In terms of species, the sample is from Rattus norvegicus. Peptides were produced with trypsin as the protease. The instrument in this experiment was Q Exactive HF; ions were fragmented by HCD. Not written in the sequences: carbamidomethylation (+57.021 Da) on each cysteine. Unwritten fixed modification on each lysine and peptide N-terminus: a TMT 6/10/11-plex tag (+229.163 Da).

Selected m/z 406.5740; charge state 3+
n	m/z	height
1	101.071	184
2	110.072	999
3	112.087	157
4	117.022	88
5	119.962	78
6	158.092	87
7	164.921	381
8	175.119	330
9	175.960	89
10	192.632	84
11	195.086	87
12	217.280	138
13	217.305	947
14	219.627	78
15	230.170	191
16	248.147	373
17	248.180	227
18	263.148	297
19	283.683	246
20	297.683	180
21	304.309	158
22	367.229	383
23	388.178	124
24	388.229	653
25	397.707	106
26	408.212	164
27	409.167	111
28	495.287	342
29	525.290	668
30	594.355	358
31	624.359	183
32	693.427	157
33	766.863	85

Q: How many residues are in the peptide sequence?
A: Length: 9 residues.

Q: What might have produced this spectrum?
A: HQVVHGGVR
Confidence: 99%

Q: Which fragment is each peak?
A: {"y1 +R": 175.119, "y4 +GGV": 388.229, "y5 +H": 525.290, "y5(2+)": 263.148, "y6 +V": 624.359, "b1 +H": 367.229, "b2 +Q": 495.287, "b2(2+)": 248.147, "b3 +V": 594.355, "b3(2+)": 297.683, "b4 +V": 693.427, "y1-NH3": 158.092, "int HG": 195.086, "imm. Q": 101.071, "imm. H": 110.072, "imm. R-NH3": 112.087, "cleaved tag": 230.170}